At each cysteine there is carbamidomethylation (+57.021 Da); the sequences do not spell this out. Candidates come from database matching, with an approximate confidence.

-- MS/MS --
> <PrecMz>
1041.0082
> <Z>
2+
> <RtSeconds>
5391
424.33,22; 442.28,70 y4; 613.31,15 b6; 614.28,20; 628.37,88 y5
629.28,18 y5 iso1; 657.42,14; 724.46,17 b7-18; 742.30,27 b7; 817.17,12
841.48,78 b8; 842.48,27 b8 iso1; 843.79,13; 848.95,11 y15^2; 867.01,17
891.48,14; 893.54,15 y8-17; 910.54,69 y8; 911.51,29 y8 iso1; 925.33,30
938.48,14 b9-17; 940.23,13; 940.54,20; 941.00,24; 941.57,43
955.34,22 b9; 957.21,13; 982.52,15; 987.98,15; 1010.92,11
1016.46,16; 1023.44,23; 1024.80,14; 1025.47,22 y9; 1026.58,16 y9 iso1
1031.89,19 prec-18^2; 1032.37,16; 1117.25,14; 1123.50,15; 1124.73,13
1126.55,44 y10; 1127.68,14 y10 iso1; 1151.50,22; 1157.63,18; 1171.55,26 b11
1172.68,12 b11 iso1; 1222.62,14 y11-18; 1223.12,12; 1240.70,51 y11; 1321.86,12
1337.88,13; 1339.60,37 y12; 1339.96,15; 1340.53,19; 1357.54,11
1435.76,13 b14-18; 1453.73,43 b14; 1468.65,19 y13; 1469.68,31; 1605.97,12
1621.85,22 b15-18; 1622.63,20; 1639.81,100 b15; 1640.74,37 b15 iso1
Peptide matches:
1) ALAEEVEVNTDPNAWPTPK, 0.99
Modifications: none
Molecular formula: C92H141N23O32
Error: -4.5 ppm
Explained intensity: 63%
Protein: Uncharacterized protein (AB1Y20_003584, A0AB34J7M4)
Location: 96-114
Taxon: Prymnesium parvum

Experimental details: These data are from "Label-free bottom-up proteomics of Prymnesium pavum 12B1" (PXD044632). Species sampled: Prymnesium parvum. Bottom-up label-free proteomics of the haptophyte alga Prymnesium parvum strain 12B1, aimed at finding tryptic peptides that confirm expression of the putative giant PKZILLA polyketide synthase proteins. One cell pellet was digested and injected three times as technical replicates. Proteins were digested with trypsin. Setup: Orbitrap Fusion, CID. Fragment masses are of low resolution, good to about 0.5 m/z.